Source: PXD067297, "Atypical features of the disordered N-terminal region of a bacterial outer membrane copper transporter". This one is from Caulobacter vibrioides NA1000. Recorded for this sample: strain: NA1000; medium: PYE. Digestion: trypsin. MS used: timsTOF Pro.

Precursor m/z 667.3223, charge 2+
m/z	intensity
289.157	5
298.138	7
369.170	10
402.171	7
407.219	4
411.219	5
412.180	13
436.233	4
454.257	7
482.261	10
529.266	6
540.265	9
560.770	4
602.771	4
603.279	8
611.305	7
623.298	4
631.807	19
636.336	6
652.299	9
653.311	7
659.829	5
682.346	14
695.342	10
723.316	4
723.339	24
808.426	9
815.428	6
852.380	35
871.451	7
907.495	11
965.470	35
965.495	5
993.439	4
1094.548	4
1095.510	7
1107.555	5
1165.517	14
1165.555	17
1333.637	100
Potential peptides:
#1 APAELEASEFNR: 0.99
Mods: none; Formula: C57H88N16O21; Calculated mass: 1332.6310 Da; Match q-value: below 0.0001; Protein: Methyl-accepting chemotaxis protein (CCNA_00348, A0A0H3C535); Position in protein: 49-60; Organism: Caulobacter vibrioides; Neutral mass: 1332.630 Da; Stretches of unproven order: A3-E4, S8-E9, N11-R12
Fragment matches: 1333.637 (p) | 852.380 (y7) | 965.470 (y8) | 723.339 (y6) | 631.807 (y11(2+)) | 1165.555 (y10) | 682.346 (b7) | 369.170 (b4) | 482.261 (b5) | 540.265 (PAELE internal) | 652.299 (y5) | 298.138 (PAE internal) | 611.305 (b6) | 289.157 (y2) | 623.298 (y11-NH3(2+)) | 436.233 (y3)